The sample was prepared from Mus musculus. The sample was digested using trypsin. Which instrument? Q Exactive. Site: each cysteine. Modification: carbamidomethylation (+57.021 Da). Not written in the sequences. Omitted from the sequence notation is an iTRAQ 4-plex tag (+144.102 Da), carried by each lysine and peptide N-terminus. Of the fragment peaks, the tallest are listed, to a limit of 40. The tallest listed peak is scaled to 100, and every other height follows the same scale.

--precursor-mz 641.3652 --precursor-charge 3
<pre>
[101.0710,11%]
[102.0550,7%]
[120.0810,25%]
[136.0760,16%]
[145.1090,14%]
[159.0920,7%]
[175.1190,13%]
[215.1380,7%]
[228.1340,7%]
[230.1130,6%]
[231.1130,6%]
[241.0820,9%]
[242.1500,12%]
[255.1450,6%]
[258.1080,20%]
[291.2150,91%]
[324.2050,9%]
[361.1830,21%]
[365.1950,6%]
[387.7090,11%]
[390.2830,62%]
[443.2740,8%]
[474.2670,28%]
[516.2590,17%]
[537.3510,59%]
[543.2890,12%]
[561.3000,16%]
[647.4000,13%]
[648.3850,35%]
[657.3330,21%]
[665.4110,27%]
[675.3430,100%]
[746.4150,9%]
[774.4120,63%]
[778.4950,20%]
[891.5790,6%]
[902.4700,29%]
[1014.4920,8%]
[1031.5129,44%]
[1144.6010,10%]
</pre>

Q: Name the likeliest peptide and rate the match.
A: TDLSNVQELLQFVK (0.99)

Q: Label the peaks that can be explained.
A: 291.2150 -> y(1), 390.2830 -> y(2), 537.3510 -> y(3), 665.4110 -> y(4), 778.4950 -> y(5), 891.5790 -> y(6), 361.1830 -> b(2), 474.2670 -> b(3), 561.3000 -> b(4), 675.3430 -> b(5), 774.4120 -> b(6), 902.4700 -> b(7), 1031.5129 -> b(8), 1144.6010 -> b(9), 647.4000 -> y(4)-H2O, 648.3850 -> y(4)-NH3, 543.2890 -> b(4)-H2O, 657.3330 -> b(5)-H2O, 1014.4920 -> b(8)-NH3, 746.4150 -> a(6), 228.1340 -> internal-VQ, 230.1130 -> internal-QE-CO, 242.1500 -> internal-LQ, 258.1080 -> internal-QE, 101.0710 -> Imm-Q, 102.0550 -> Imm-E, 120.0810 -> Imm-F, 145.1090 -> tag ion

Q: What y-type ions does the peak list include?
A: y1, y2, y3, y4, y5 and y6.